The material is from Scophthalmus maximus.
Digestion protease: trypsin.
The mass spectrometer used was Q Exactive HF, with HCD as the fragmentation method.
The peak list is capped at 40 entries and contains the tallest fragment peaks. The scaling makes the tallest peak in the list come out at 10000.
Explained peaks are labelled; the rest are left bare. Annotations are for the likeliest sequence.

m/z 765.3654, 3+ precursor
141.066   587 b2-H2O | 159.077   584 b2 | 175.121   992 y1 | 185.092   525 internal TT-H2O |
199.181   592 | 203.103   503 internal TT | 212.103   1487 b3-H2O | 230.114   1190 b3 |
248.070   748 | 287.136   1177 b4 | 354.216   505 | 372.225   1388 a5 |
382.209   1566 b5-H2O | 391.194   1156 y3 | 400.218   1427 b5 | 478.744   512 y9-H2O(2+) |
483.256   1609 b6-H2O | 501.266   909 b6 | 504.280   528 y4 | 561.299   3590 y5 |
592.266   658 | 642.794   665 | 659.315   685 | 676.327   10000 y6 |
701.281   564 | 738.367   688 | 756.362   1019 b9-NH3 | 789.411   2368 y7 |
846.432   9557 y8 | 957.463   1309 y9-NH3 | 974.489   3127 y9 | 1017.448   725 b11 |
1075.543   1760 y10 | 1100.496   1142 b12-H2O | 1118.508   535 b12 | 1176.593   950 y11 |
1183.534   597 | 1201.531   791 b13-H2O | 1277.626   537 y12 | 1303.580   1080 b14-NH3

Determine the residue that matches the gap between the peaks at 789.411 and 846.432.
The gap is 57.021, which matches glycine (G), residue mass 57.021.

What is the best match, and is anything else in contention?
1) GTAGLTGTNDETTTQGLDGLSER, almost certain, 99%

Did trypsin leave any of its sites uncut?
The peptide contains none.

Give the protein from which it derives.
Fructose-bisphosphate aldolase (F2P81_007623, A0A6A4T4X9), residues 136 to 158; it is shared, with other genes numbering 2.

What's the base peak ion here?
Ion: y6. m/z: 676.327. Corresponds to the last 6 residues (DGLSER), charge 1+.